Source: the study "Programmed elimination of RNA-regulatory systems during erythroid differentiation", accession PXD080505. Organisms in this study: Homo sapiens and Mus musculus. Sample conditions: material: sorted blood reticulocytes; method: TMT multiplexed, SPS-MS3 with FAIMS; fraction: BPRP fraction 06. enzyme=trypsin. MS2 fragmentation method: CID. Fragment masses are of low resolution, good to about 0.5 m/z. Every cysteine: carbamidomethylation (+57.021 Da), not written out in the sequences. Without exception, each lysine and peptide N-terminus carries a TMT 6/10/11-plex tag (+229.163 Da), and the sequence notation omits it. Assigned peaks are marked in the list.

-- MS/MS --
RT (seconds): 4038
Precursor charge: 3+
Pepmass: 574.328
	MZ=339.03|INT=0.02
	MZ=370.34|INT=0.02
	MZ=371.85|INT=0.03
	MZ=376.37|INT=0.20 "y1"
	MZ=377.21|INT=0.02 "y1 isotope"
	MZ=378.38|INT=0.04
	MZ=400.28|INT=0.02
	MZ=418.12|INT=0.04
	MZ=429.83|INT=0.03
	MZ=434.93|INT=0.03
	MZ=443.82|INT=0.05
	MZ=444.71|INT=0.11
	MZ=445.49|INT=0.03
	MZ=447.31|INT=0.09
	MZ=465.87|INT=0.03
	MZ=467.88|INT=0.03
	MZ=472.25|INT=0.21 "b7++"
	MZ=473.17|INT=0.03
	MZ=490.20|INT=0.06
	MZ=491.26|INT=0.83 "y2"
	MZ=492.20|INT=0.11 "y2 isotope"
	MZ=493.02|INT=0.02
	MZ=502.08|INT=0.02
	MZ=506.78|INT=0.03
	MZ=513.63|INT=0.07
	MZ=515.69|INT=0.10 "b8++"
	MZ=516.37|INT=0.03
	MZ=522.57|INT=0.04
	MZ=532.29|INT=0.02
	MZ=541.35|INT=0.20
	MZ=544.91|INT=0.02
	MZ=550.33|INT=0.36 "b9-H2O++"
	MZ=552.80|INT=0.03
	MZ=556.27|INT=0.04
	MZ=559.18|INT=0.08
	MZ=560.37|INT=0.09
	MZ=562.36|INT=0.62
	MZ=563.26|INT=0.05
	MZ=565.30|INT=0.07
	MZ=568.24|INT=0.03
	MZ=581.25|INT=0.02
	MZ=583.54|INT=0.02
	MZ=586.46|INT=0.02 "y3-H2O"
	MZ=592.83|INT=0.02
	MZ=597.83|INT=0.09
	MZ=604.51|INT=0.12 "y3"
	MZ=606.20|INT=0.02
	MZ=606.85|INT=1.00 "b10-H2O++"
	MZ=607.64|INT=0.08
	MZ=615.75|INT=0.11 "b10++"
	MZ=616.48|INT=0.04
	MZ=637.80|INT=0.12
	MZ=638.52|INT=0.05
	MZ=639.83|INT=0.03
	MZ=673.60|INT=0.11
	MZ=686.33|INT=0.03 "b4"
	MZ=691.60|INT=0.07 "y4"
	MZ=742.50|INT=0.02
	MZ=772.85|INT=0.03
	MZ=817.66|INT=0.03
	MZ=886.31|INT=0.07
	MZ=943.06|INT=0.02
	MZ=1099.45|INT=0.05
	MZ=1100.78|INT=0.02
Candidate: EVLDSLGSSLDK
Conf.: high
Modifications: only the fixed ones | Molecular formula: C69[13C]8H131N15[15N]2O26 | Bond coverage: 6 of 11 | Precursor neutral mass: 1719.962 Da